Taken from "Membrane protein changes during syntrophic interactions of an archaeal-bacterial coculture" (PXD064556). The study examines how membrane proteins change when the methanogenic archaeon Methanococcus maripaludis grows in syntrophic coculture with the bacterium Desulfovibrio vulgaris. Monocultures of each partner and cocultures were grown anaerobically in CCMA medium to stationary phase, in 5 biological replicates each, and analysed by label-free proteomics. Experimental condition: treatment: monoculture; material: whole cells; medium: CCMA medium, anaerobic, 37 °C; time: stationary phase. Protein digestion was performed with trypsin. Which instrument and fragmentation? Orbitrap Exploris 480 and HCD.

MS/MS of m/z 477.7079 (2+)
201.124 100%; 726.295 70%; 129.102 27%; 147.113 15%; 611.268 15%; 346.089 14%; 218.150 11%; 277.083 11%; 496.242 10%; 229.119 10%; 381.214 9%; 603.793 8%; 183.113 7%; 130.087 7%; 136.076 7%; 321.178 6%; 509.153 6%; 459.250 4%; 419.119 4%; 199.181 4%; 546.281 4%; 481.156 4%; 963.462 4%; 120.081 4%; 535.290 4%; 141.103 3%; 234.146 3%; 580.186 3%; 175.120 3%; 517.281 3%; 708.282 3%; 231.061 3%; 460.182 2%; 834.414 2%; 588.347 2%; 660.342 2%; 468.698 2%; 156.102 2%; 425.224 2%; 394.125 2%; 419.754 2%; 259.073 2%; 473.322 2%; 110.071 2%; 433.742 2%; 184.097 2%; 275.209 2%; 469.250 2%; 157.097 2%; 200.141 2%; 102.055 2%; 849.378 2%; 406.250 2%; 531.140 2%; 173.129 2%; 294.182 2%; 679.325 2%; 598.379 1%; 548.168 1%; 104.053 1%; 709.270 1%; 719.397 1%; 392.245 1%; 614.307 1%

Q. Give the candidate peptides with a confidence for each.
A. DLDDDYAK (probable); or DIDDDYAK (outside chance)
These differ only by I and L, which have the same mass.

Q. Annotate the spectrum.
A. 201.124 (a2), 726.295 (y6), 129.102 (y1-H2O), 147.113 (y1), 611.268 (y5), 346.089 (internal DDD), 218.150 (y2), 496.242 (y4), 229.119 (b2), 381.214 (y3), 130.087 (y1-NH3), 136.076 (imm Y), 509.153 (internal DDDY), 708.282 (y6-H2O), 231.061 (internal DD), 468.698 (parent-H2O(2+)), 394.125 (internal DDY), 200.141 (y2-H2O), 709.270 (y6-NH3)

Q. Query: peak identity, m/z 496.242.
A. What appears at m/z 496.242 is y4, namely the last 4 residues (DYAK), charge 1+.

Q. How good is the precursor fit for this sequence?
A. The computed m/z is 477.7062; the error is therefore +3.6 ppm.

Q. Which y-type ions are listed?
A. y1, y2, y3, y4, y5 and y6.

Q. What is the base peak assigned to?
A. The signal at m/z 201.124 is annotated a2: the first 2 residues (DL), charge 1+, minus CO.